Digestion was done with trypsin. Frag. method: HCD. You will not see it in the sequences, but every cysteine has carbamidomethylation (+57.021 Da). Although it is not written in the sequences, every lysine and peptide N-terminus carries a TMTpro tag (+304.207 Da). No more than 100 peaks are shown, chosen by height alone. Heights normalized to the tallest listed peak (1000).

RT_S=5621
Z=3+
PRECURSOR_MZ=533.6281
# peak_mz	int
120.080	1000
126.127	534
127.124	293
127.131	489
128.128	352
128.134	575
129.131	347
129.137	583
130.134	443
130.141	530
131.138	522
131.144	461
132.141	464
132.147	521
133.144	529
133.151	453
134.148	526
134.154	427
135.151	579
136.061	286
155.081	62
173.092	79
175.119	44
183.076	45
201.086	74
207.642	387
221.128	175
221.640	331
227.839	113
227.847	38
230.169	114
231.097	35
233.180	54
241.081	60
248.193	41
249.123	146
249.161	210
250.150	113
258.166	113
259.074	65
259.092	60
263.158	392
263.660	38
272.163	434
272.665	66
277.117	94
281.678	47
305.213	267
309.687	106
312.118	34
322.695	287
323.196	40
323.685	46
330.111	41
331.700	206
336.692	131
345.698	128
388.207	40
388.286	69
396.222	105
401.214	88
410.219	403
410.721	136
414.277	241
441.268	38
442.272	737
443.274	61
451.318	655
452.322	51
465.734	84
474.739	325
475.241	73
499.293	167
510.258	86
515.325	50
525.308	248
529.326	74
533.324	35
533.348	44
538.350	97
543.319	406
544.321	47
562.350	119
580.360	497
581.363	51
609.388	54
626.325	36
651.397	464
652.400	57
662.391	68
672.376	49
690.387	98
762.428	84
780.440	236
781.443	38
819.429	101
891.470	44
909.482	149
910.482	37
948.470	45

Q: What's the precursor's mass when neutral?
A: (m/z − 1.00728) × 3 = 1597.862 Da.

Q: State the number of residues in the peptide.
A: 8 amino acid residues.

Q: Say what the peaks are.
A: 120.080 is immonium F; 442.272 is b1; 451.318 is y1; 129.137 is tag reporter; 135.151 is tag reporter; 128.134 is tag reporter; 126.127 is tag reporter; 130.141 is tag reporter; 133.144 is tag reporter; 134.148 is tag reporter; 131.138 is tag reporter; 132.147 is tag reporter; 580.360 is y2; 127.131 is tag reporter; 651.397 is y3; 132.141 is tag reporter; 131.144 is tag reporter; 133.151 is tag reporter; 130.134 is tag reporter; 272.163 is b2 2+; 134.154 is tag reporter; 543.319 is b2; 410.219 is b4 2+; 263.158 is b2-H2O 2+; 128.128 is tag reporter; 129.131 is tag reporter; 221.640 is b1 2+; 474.739 is b5 2+; 127.124 is tag reporter; 305.213 is intact tag; 525.308 is b2-H2O; 414.277 is a1; 780.440 is y4; 221.128 is int. TF-CO; 909.482 is y5; 249.123 is int. TF; 410.721 is b4 2+ iso1; 336.692 is b3-H2O 2+; 345.698 is b3 2+; 562.350 is y2-H2O; 819.429 is b4; 690.387 is b3; 277.117 is int. FE; 401.214 is b4-H2O 2+; 510.258 is b6 2+; 762.428 is y4-H2O; 465.734 is b5-H2O 2+; 173.092 is int. EA-CO; 201.086 is int. EA; 475.241 is b5 2+ iso1; 662.391 is a3; 272.665 is b2 2+ iso1; 443.274 is b1 iso1; 259.092 is int. EE; 241.081 is int. EE-H2O; 652.400 is y3 iso1; 581.363 is y2 iso1; 452.322 is y1 iso1; 515.325 is a2; 672.376 is b3-H2O; 281.678 is y2-H2O 2+; 544.321 is b2 iso1; 183.076 is int. EA-H2O; 948.470 is b5; 891.470 is y5-H2O; 781.443 is y4 iso1; 263.660 is b2-H2O 2+ iso1; 910.482 is y5 iso1; 231.097 is int. EE-CO

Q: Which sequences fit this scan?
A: HTFEEAEK [0.99]

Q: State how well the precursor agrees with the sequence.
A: The error is +1.7 ppm relative to the theoretical m/z of 533.6272.

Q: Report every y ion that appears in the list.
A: y1, y2, y3, y4 and y5.

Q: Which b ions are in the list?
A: b1, b2, b3, b4, b5 and b6.

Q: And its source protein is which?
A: Serine/threonine-protein kinase mTOR (MTOR, P42345), residues 236 to 243.